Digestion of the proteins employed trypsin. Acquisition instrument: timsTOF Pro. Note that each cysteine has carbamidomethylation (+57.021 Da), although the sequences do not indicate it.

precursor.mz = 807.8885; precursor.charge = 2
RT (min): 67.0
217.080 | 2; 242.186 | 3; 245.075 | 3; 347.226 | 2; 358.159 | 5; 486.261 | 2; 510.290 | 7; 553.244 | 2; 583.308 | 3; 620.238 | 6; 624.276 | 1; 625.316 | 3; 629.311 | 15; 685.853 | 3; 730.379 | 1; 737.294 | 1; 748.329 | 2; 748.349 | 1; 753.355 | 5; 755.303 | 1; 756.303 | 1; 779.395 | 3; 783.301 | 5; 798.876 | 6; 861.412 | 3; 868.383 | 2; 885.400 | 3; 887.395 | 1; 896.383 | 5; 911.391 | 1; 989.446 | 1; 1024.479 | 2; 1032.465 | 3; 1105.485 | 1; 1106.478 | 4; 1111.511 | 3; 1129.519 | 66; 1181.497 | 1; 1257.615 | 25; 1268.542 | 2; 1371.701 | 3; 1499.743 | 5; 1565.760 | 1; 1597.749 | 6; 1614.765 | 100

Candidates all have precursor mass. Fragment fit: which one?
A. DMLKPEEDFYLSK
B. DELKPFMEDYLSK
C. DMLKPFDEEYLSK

DELKPFMEDYLSK, option B.

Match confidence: confident
Identified fragments: 217.080 = a2, 242.186 = int. LK, 245.075 = b2, 347.226 = y3, 358.159 = b3, 510.290 = y4, 553.244 = b9^2, 583.308 = b5, 620.238 = int. PFMED, 625.316 = y5, 629.311 = y10^2, 685.853 = y11^2, 730.379 = b6, 783.301 = int. PFMEDY, 798.876 = p-H2O^2, 861.412 = b7, 868.383 = y7-NH3, 885.400 = y7, 1032.465 = y8, 1105.485 = b9, 1111.511 = y9-H2O, 1129.519 = y9, 1257.615 = y10, 1268.542 = b10, 1499.743 = y12, 1614.765 = p